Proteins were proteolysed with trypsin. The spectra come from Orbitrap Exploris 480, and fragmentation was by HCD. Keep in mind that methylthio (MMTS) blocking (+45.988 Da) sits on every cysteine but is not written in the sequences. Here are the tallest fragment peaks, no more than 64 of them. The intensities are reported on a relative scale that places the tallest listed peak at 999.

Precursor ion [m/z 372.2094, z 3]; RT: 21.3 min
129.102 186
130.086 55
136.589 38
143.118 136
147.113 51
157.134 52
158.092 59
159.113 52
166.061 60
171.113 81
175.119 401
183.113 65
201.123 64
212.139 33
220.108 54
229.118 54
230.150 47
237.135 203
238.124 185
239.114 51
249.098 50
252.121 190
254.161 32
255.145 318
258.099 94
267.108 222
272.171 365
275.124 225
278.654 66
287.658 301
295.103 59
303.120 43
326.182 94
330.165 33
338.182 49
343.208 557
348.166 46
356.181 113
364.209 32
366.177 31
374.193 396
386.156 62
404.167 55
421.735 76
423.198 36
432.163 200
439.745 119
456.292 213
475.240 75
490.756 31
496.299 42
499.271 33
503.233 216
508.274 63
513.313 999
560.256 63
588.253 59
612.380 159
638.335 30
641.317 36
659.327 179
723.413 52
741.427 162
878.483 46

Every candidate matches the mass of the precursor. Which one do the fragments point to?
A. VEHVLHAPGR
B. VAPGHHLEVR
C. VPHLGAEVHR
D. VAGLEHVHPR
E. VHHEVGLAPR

E
A count of matched b and y ions gives 4 for A, 3 for B, 2 for C, 5 for D and 17 for E.

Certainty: high
Annotated peaks: {"175.119": "y1", "272.171": "y2", "136.589": "y2(2+)", "343.208": "y3", "456.292": "y4", "513.313": "y5", "612.380": "y6", "741.427": "y7", "878.483": "y8", "439.745": "y8(2+)", "508.274": "y9(2+)", "237.135": "b2", "374.193": "b3", "503.233": "b4", "252.121": "b4(2+)", "659.327": "b6", "330.165": "b6(2+)", "158.092": "y1-17", "254.161": "y2-18", "255.145": "y2-17", "326.182": "y3-17", "723.413": "y7-18", "499.271": "y9-18(2+)", "356.181": "b3-18", "641.317": "b6-18", "475.240": "a4", "143.118": "internal-GL-28", "171.113": "internal-GL", "201.123": "internal-EV-28", "229.118": "internal-EV", "239.114": "internal-HE-28", "249.098": "internal-HE-18", "267.108": "internal-HE", "275.124": "internal-HH", "348.166": "internal-HEV-18", "366.177": "internal-HEV", "386.156": "internal-HHE-18", "404.167": "internal-HHE", "423.198": "internal-HEVG"}